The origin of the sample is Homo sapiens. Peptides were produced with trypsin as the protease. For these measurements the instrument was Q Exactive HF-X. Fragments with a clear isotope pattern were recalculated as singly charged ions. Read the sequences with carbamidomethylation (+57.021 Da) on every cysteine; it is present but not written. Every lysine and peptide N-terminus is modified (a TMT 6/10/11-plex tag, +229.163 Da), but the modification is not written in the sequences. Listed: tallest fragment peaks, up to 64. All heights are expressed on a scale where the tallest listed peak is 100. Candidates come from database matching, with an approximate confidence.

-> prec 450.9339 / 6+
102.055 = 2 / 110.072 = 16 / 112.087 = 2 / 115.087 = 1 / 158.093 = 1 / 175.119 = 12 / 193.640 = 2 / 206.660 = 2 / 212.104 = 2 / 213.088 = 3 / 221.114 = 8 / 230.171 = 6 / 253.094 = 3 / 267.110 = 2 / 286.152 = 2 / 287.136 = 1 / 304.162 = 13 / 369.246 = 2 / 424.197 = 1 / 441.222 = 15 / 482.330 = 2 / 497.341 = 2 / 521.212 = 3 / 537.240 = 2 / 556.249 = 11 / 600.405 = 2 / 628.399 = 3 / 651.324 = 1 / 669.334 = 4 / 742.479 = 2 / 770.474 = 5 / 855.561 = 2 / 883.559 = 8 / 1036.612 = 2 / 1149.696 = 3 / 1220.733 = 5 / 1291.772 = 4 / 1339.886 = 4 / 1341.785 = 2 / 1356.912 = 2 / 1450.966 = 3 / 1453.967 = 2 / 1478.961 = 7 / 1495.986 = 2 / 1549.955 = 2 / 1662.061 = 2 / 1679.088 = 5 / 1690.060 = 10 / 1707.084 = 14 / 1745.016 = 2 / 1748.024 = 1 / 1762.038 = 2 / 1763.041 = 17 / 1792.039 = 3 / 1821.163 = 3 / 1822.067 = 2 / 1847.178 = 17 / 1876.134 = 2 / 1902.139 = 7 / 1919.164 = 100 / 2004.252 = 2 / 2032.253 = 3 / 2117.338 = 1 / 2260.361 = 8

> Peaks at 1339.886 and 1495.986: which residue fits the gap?
With a residue mass of 156.101, arginine (R) matches the gap of 156.100.

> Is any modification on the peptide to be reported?
No reportable modification.

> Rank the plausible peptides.
RLEAALVKRPNPDILDHER
Confidence: 0.99

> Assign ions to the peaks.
{"y1+": 175.119, "y2+": 304.162, "y3+": 441.222, "y3++": 221.114, "y4+": 556.249, "y5+": 669.334, "b1++": 193.640, "b3+": 628.399, "b5+": 770.474, "b6+": 883.559, "b8+": 1339.886, "b9+": 1495.986, "b11+": 1707.084, "b13+": 1919.164, "b14+": 2032.253, "b16+": 2260.361, "y1-NH3+": 158.093, "y2-H2O+": 286.152, "y2-NH3+": 287.136, "y3-NH3+": 424.197, "y5-H2O+": 651.324, "b2-NH3+": 482.330, "b9-NH3+": 1478.961, "b11-NH3+": 1690.060, "b13-NH3+": 1902.139, "a3+": 600.405, "a5+": 742.479, "a6+": 855.561, "a11+": 1679.088, "a14+": 2004.252, "internal PN": 212.104, "internal PD": 213.088, "internal DH": 253.094, "internal HE": 267.110, "immonium E": 102.055, "immonium H": 110.072, "immonium R-NH3": 112.087, "tag ion": 230.171}

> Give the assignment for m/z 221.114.
The annotation at m/z 221.114 is y3++, which stands for the last 3 residues (HER), charge 2+.